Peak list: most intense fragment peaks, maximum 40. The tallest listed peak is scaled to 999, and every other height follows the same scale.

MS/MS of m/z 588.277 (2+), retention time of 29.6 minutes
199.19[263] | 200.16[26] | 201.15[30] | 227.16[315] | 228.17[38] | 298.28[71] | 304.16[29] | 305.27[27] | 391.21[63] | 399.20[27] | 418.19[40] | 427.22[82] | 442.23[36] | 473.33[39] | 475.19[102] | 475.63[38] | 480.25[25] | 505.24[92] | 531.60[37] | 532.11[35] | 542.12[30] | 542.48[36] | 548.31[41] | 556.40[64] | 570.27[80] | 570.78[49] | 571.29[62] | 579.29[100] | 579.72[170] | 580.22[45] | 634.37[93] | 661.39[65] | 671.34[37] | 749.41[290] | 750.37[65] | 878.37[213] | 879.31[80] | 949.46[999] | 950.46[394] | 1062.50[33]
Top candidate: LLAEDENSER
Confidence: secure, 99%
Mods: none
Chemical formula: C47H78N14O21
From protein: Uncharacterized protein (AB1Y20_002556, A0AB34JC54)
Peak annotations: y8 (949.46) | y8 isotope (950.46) | b2 (227.16) | y6 (749.41) | a2 (199.19) | y7 (878.37) | y8^2+ (475.19) | precursor-H2O^2+ (579.29) | y5 (634.37) | y4 (505.24) | b4 (427.22) | y7 isotope (879.31) | b3 (298.28) | y6 isotope (750.37) | y3 (391.21) | b6 (671.34) | y9 (1062.50) | y2 (304.16) | a4 (399.20)

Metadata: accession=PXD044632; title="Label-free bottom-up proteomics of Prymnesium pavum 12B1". Species sampled: Prymnesium parvum. The sample: strain: 12B1; material: lyophilized cell pellet; extract: tryptic peptides (urea/SDS lysate). The peptides come from proteins digested with trypsin. Instrument = Orbitrap Fusion; fragmentation = CID. Fragment tolerance: 0.5 m/z.